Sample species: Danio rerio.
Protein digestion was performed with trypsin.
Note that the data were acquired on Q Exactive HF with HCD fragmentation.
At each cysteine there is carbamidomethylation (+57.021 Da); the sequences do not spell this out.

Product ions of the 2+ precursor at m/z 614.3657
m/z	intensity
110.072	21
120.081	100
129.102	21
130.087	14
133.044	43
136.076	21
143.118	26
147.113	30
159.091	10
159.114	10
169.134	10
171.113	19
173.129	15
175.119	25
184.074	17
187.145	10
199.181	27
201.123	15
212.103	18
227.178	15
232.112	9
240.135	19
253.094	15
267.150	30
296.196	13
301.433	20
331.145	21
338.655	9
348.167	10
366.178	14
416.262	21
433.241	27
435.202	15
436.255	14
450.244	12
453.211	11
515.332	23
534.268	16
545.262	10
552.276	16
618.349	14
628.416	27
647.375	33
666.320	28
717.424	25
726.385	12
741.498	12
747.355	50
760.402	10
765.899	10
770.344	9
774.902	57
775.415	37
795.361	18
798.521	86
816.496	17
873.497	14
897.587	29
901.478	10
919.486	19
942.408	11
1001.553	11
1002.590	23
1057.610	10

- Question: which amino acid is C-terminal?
  Arginine (R)

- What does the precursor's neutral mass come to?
  1226.717 Da; that is (m/z − 1.00728) times 2.

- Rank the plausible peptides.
  GLCVGLLVGLAR
Certainty: very high

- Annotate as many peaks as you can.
  133.044 [imm C(cam)]; 143.118 [a2]; 171.113 [b2]; 175.119 [y1]; 331.145 [b3]; 416.262 [y4]; 515.332 [y5]; 628.416 [y6]; 741.498 [y7]; 798.521 [y8]; 897.587 [y9]; 1057.610 [y10]

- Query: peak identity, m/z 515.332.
  The ion y5 accounts for m/z 515.332: the last 5 residues (VGLAR), charge 1+.

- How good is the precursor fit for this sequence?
  Computed m/z 614.3657, giving -0.1 ppm error.

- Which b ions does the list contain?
  b2 and b3.